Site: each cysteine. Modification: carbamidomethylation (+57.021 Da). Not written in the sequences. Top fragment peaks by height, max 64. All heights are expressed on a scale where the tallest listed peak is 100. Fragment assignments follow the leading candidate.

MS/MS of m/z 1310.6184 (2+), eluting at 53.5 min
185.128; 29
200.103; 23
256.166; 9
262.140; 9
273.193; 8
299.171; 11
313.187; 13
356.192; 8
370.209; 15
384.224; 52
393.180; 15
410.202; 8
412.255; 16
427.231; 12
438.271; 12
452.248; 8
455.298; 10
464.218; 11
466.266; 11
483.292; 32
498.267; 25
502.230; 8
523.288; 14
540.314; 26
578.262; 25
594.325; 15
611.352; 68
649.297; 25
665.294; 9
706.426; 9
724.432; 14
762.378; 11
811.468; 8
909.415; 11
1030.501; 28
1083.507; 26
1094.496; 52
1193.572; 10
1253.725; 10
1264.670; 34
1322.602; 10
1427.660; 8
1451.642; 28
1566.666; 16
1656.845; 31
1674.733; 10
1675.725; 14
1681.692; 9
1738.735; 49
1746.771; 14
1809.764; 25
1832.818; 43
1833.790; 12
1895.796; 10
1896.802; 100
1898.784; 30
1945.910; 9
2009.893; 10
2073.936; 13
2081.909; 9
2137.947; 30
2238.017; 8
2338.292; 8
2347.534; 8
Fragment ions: 262.140 is y2 +DK | 393.180 is y3 +M | 464.218 is y4 +A | 578.262 is y5 +N | 649.297 is y6 +A | 762.378 is y7 +I | 909.415 is y8 +M[Oxidation] | 1094.496 is y10 +GQ | 1193.572 is y11 +V | 1322.602 is y12 +E | 1451.642 is y13 +E | 1566.666 is y14 +D | 1681.692 is y15 +N[Deamidated] | 1738.735 is y16 +G | 1809.764 is y17 +A | 1896.802 is y18 +S | 2009.893 is y19 +I | 2137.947 is y21 +GA | 185.128 is b2 +AI | 256.166 is b3 +A | 384.224 is b4 +Q | 483.292 is b5 +V | 540.314 is b6 +G | 611.352 is b7 +A | 724.432 is b8 +I | 811.468 is b9 +S | 1427.660 is b15 | 1030.501 is y10-CH4SO | 1674.733 is y16-CH4SO | 2073.936 is y21-CH4SO | 466.266 is b5-NH3 | 523.288 is b6-NH3 | 594.325 is b7-NH3 | 706.426 is b8-H2O | 455.298 is a5 | 200.103 is AQ internal | 299.171 is AQV internal | 313.187 is IAQ internal | 356.192 is AQVG internal | 370.209 is IANA internal | 412.255 is IAQV internal | 1675.725 is y16-CH4SO isotope
Matches:
1. AIAQVGAISAGN[Deamidated]DEEVGQM[Oxidation]IANAMDK (near certain, 98%)
Modified residues: deamidation on N12 and oxidation on M19
Molecular formula: C107H178N30O42S2
Monoisotopic mass: 2619.2156 Da
Share of listed intensity explained: 73%
Cleavages seen: 22 of 25
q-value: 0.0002
Organism: Synechocystis sp.
Precursor neutral mass: 2619.222 Da
Residues whose order the peaks leave open: A1-I2, G17-Q18, D25-K26

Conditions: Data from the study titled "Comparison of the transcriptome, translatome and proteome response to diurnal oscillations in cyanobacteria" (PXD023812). Taxonomy: Synechocystis sp. PCC 6803 substr. GT-I. Recorded for this sample: strain: PCC 6803 substrain GT-I; material: cells; medium: BG-11; setting: turbidostat photobioreactor, artificial day-night light regime, 7% CO2. Protein cleavage by trypsin. Fragmentation was carried out by HCD, with Q Exactive HF as the instrument.